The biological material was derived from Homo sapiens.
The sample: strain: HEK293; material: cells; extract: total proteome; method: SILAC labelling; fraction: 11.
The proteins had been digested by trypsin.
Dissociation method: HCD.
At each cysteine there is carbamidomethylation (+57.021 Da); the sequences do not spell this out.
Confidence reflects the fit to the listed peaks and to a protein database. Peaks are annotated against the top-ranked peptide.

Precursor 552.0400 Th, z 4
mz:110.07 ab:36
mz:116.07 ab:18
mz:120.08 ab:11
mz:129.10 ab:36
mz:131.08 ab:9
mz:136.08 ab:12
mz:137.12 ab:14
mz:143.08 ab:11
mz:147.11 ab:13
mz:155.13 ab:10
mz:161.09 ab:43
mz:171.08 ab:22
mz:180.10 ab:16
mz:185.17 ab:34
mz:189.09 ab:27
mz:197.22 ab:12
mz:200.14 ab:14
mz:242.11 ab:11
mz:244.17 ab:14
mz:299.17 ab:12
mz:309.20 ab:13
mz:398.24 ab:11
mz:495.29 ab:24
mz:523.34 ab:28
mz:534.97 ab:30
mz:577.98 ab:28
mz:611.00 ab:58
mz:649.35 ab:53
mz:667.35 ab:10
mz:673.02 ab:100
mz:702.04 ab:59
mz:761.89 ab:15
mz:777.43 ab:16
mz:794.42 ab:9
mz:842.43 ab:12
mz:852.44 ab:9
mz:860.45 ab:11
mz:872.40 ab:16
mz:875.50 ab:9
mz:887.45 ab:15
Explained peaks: 147.11 = y1 +K, 244.17 = y2 +P, 398.24 = y4 +PG, 495.29 = y5 +P, 777.43 = y8 +PGQ, 667.35 = y14++, 534.97 = y16+++ +IR, 577.98 = y17+++ +E, 611.00 = y18+++ +V, 649.35 = y19+++ +D, 673.02 = y20+++ +A, 702.04 = y21+++ +S, 189.09 = b2 +TS, 129.10 = y1-H2O, 171.08 = b2-H2O, 242.11 = b3-H2O, 161.09 = a2
Suggested sequence: TSADVEIRGQGTGRPGQPPGPK (very strong, 99%)
Molecular formula: C92H153N31O32
Matched intensity: 62%
From protein: Helicase SRCAP (SRCAP, Q6ZRS2)
Residues: 2724-2745
Organism: Homo sapiens
Order not shown by the fragments: I7-R8, G9-R14, P15-Q17, P19-G20